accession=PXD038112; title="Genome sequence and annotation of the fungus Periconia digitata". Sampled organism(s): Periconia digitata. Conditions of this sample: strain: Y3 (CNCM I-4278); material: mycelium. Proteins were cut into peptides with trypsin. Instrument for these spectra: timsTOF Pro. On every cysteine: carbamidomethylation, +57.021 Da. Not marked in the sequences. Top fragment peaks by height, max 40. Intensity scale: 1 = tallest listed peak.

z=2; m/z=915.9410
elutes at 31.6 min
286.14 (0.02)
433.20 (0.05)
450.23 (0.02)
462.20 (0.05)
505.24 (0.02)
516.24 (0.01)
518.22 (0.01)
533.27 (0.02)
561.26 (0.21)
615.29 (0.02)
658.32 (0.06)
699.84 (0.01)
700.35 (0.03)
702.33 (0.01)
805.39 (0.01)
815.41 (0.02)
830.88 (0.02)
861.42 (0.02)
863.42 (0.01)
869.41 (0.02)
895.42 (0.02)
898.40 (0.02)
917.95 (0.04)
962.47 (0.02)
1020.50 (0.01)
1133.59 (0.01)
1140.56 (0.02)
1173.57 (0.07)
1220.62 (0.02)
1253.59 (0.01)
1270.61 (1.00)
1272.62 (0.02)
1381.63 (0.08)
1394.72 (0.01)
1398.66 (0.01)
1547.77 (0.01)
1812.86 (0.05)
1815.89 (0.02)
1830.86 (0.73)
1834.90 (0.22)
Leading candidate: AVDFQPPNTGIGEWSGR (prob. 0.99)
Chemical formula: C81H119N23O26 | Monoisotopic mass: 1829.8697 Da | Cleavages seen: 9 of 16 | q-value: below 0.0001 | Species: Periconia digitata | Observed mass: 1829.867 Da | Residues whose order the peaks leave open: A1-V2, P7-N8, G10-I11, G12-E13, W14-R17
Fragment matches: b3 at 286.14, b4 at 433.20, y4 at 505.24, a5 at 533.27, b5 at 561.26, b6 at 658.32, y13^2 at 699.84, y15^2 at 830.88, y8 at 861.42, b8 at 869.41, y9 at 962.47, b11 at 1140.56, y11 at 1173.57, y12-NH3 at 1253.59, y12 at 1270.61, y13-NH3 at 1381.63, y13 at 1398.66, precursor at 1830.86